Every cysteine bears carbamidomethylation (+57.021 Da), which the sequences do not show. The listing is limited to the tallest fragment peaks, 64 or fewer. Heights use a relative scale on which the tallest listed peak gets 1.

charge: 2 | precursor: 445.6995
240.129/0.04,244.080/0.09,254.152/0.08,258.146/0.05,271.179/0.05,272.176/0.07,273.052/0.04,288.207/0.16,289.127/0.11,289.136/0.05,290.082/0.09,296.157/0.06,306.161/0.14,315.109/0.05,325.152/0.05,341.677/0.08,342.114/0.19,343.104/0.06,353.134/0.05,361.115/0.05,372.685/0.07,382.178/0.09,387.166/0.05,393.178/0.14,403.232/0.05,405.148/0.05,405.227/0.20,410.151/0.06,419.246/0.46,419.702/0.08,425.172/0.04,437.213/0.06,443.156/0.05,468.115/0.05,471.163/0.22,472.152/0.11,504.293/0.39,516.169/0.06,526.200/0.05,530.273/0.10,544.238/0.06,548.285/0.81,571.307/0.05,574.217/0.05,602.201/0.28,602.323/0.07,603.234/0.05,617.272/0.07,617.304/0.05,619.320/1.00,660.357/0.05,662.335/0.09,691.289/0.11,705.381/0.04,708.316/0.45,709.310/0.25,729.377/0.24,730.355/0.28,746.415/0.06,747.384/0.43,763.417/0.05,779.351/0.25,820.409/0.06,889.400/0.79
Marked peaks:
| m/z | ion |
|---|---|
| 288.207 | y2 +LR |
| 419.246 | y3 +M |
| 548.285 | y4 +E |
| 708.316 | y5 +C |
| 779.351 | y6 +A |
| 343.104 | b3 +[Gln->pyro-Glu]-QAC |
| 472.152 | b4 +E |
| 271.179 | y2-NH3 |
| 530.273 | y4-H2O |
| 691.289 | y5-NH3 |
| 315.109 | a3 |
| 361.115 | internal ACE |
Assignment: [Gln->pyro-Glu]-QACEMLR
Posterior probability: 0.90
Mods: cyclisation to pyroglutamate on the N-terminus | Molecular formula: C35H59N11O12S2 | Precursor error: +6.5 ppm | Explained intensity: 28% | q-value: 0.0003 | Species: Caulobacter vibrioides | Neutral mass: 889.384 Da | Residues whose order the peaks leave open: L6-R7
Likely also present: AAQDVVMR, 2+, precursor 445.23. Ions: y2 306.161, y3 405.227, y4 504.293, y5 619.320, y6 747.384

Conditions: The biological source of the sample is Caulobacter vibrioides NA1000. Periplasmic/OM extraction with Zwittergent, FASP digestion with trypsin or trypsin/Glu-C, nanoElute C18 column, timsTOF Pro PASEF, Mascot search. Recorded for this sample: strain: NA1000; medium: PYE. Proteolysis was carried out with trypsin. Acquisition was done on timsTOF Pro.